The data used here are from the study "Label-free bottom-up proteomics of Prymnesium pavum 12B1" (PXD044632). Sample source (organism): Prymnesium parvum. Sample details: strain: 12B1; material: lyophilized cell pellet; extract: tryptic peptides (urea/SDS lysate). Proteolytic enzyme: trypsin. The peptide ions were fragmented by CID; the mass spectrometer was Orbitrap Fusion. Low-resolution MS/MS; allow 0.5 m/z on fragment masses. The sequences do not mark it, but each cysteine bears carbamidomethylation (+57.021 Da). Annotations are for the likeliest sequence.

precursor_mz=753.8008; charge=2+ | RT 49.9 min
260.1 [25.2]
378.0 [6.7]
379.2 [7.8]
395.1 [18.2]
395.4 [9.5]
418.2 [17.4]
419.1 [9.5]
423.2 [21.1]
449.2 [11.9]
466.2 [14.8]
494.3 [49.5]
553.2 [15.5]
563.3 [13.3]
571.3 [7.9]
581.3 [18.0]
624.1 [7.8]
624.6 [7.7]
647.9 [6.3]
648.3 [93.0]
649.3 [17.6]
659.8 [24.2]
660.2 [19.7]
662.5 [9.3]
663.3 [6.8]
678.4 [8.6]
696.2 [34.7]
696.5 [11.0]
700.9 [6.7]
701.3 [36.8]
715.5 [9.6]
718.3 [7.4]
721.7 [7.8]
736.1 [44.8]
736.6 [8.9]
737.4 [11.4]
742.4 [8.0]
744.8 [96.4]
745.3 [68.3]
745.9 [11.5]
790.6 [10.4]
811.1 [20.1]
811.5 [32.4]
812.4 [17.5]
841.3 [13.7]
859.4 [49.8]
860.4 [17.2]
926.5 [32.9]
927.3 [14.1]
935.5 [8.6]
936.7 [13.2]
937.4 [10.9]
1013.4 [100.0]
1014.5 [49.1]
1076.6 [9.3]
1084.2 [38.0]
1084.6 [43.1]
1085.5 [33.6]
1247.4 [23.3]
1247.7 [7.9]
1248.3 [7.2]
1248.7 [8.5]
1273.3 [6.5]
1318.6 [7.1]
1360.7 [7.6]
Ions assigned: 648.3 y6; 811.5 y7; 926.5 y8; 1013.4 y9; 1084.6 y10; 1247.7 y11; 1318.6 y12; 659.8 y12^2; 260.1 b3; 423.2 b4; 494.3 b5; 581.3 b6; 696.2 b7; 859.4 b8; 1360.7 b13; 418.2 y4-H2O; 563.3 b6-H2O; 841.3 b8-H2O; 395.1 a4; 466.2 a5; 553.2 a6; 744.8 parent-H2O^2; 649.3 y6 13C; 812.4 y7 13C; 860.4 b8 13C; 927.3 y8 13C; 1014.5 y9 13C; 1085.5 y10 13C
Interpretation: GMAYASDYPDDSSK
Match probability: 99%
Modifications: none; Chemical formula: C63H91N15O26S; Bond coverage: 8 of 13; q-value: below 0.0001; Organism: Prymnesium parvum; Neutral mass: 1505.587 Da; Residues whose order the peaks leave open: G1-M2, P9-S13